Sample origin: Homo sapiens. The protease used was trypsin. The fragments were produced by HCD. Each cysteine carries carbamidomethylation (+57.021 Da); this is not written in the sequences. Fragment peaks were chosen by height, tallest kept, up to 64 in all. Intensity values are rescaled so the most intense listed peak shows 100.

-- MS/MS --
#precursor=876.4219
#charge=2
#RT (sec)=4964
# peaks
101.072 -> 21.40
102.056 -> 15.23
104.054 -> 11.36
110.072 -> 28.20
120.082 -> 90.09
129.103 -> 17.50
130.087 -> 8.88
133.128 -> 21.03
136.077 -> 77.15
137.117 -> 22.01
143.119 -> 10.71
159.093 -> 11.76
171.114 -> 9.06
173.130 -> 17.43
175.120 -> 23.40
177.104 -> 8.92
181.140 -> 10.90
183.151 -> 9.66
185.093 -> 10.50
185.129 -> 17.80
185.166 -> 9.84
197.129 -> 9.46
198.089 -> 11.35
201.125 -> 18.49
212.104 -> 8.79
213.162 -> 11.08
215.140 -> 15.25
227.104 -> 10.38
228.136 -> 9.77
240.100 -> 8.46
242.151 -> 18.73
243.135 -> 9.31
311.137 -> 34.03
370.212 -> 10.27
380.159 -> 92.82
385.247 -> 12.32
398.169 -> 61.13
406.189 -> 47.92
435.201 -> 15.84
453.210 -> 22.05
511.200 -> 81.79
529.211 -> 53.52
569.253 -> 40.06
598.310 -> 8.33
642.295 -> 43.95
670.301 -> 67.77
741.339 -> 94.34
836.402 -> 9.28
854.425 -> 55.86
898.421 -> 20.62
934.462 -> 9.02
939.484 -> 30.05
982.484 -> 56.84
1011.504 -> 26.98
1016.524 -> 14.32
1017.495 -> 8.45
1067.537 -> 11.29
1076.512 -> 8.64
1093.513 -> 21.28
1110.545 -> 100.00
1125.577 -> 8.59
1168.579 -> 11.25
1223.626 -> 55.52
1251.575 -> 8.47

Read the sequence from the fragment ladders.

Charge 2+ and m/z 876.4219 put the neutral mass of the precursor at 1750.829 Da.

y ions: C-terminus first, starting mass water plus a proton (19.018):
y1 175.120: +156.102 = R
y3 406.189: +231.069 = possibly A + C(+57.02) (order not shown)
y4 569.253: +163.064 = Y
y5 670.301: +101.048 = T
y6 741.339: +71.038 = A
y7 854.425: +113.086 = L/I
y8 982.484: +128.059 = Q
y9 1110.545: +128.061 = Q
y10 1223.626: +113.081 = L/I
End of the y ladder to MH+: 528.21 = a gap, left open

b fragments, read from the N-terminus, starting with one proton (1.007):
b 311.137: +310.130 = possibly F + Y (order not shown)
b 398.169: +87.032 = S
b 529.211: +131.042 = M
b 642.295: +113.084 = L/I
b 898.421: +256.126 = maybe Q + Q
b 1011.504: +113.083 = L/I

Reading, N- to C-terminus: <gap 310.130>SMLQQLATY<gap 231.069>R (unresolved stretches are given as masses). Any L could be I.

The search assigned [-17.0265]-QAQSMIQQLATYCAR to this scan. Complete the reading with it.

[-17.0265]-QAQ weighs 310.128, for the gap of 310.130.
C[+57.0215]A weighs 231.068, for the gap of 231.069.
Total: 1750.813 Da calculated, 1750.829 Da from the precursor.

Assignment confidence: 99%
Annotation: 175.12 = y_1, 406.19 = y_3, 569.25 = y_4, 670.30 = y_5, 741.34 = y_6, 854.43 = y_7, 982.48 = y_8, 1110.55 = y_9, 1223.63 = y_10, 311.14 = b_3, 398.17 = b_4, 529.21 = b_5, 642.30 = b_6, 898.42 = b_8, 1011.50 = b_9, 1093.51 = y_9-NH3, 380.16 = b_4-H2O, 511.20 = b_5-H2O, 185.13 = internal LA, 242.15 = internal IQ, 370.21 = internal IQQ, 101.07 = immonium Q, 104.05 = immonium M, 136.08 = immonium Y